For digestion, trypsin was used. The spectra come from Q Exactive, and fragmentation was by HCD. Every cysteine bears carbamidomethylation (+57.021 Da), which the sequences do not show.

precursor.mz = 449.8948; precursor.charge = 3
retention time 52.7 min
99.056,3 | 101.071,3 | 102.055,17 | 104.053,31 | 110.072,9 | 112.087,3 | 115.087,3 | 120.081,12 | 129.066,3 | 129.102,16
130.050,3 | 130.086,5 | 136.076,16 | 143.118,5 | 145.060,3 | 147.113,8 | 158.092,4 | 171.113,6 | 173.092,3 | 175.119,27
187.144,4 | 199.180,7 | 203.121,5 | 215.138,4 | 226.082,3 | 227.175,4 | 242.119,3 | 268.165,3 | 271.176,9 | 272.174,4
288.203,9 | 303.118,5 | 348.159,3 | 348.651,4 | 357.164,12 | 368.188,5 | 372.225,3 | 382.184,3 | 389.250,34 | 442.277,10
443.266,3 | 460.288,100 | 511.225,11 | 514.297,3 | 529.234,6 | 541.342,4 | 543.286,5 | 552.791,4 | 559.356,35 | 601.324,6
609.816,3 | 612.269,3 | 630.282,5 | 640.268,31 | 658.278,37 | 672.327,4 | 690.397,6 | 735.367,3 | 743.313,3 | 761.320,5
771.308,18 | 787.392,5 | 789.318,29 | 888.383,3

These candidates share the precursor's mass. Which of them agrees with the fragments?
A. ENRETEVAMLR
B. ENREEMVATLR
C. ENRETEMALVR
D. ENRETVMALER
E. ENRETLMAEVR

B, namely ENREEMVATLR.

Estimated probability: 0.99
Peak annotations: a1+ = 102.055 | immonium M = 104.053 | immonium R-NH3 = 112.087 | int(VA-CO) = 143.118 | y1-NH3+ = 158.092 | int(VA) = 171.113 | int(AT) = 173.092 | y1+ = 175.119 | int(TL-CO) = 187.144 | int(TL) = 215.138 | b2-H2O+ = 226.082 | y2-NH3+ = 271.176 | y2+ = 288.203 | y3-NH3+ = 372.225 | b3-H2O+ = 382.184 | y3+ = 389.250 | y4-H2O+ = 442.277 | y4+ = 460.288 | b4-H2O+ = 511.225 | b4+ = 529.234 | y5-H2O+ = 541.342 | y9++ = 552.791 | y5+ = 559.356 | y10++ = 609.816 | a5+ = 630.282 | b5-H2O+ = 640.268 | b5+ = 658.278 | y6+ = 690.397 | a6+ = 761.320 | b6-H2O+ = 771.308 | b6+ = 789.318 | b7+ = 888.383